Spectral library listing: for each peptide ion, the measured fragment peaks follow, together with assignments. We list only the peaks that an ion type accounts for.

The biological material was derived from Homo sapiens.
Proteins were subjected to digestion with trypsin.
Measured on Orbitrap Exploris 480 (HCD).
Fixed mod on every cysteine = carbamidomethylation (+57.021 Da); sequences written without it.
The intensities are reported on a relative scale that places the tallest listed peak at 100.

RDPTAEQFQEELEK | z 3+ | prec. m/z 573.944
120.081[100] = imm F;
541.272[80] = b(5);
670.318[68] = b(6);
798.382[39] = b(7);
922.453[38] = y(7);
470.238[35] = b(4);
647.323[33] = y(5);
147.113[30] = y(1);
129.102[28] = y(1)-H2O;
775.380[28] = y(6);
758.358[28] = y(6)-NH3;
452.227[27] = b(4)-H2O;
272.136[23] = b(2);
518.278[22] = y(4);
513.275[20] = a(5);
201.088[20] = internal AE;
240.099[19] = internal EQ-H2O;
1033.465[18] = y(8)-NH3;
226.616[16] = b(4)-H2O 2+;
389.240[16] = y(3);
215.139[16] = internal EL-CO;
258.145[14] = y(2)-H2O;
258.110[13] = internal EQ;
642.318[13] = a(6);
262.136[13] = b(5)-H2O 2+;
757.373[12] = y(6)-H2O;
243.133[12] = internal EL;
500.268[10] = y(4)-H2O
Confidence: secure

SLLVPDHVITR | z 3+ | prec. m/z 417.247
173.128[100] = a(2);
419.231[64] = y(7) 2+;
837.456[36] = y(7);
625.380[25] = y(5);
201.123[24] = b(2);
313.194[24] = y(5) 2+;
488.320[16] = y(4);
410.226[15] = y(7)-H2O 2+;
389.253[14] = y(3);
110.071[13] = imm H;
740.406[13] = y(6);
516.310[9] = y(9)-H2O 2+;
175.118[9] = y(1);
213.087[7] = internal PD;
370.708[6] = y(6) 2+;
350.146[6] = internal PDH;
253.095[5] = internal DH;
468.764[4] = y(8) 2+
Confidence: secure

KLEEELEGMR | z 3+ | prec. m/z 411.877
492.223[100] = y(4);
363.179[76] = y(3);
175.119[48] = y(1);
474.213[39] = y(4)-H2O;
629.314[36] = b(5);
243.134[14] = internal LE;
158.093[14] = y(1)-NH3;
611.294[13] = b(5)-H2O;
500.273[13] = b(4);
371.229[12] = b(3);
388.133[11] = internal EEE;
353.219[11] = b(3)-H2O;
742.390[10] = b(6);
605.307[10] = y(5);
482.257[10] = b(4)-H2O;
306.156[9] = y(2);
242.188[8] = b(2)
Confidence: secure

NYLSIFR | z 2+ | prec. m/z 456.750
635.388[100] = y(5);
250.119[97] = a(2);
522.304[94] = y(4);
136.076[67] = imm Y;
175.119[23] = y(1);
305.161[19] = y(2)-NH3;
278.112[17] = b(2);
322.187[15] = y(2);
120.081[13] = imm F;
435.272[10] = y(3);
201.125[9] = internal LS;
798.453[9] = y(6);
391.198[7] = b(3);
173.129[7] = internal LS-CO;
158.092[6] = y(1)-NH3;
505.280[4] = y(4)-NH3;
618.365[4] = y(5)-NH3;
261.086[4] = b(2)-NH3;
617.379[3] = y(5)-H2O;
374.172[3] = b(3)-NH3;
121.086[3] = imm F isotope;
504.294[3] = y(4)-H2O;
373.188[3] = b(3)-H2O;
418.245[2] = y(3)-NH3
Confidence: secure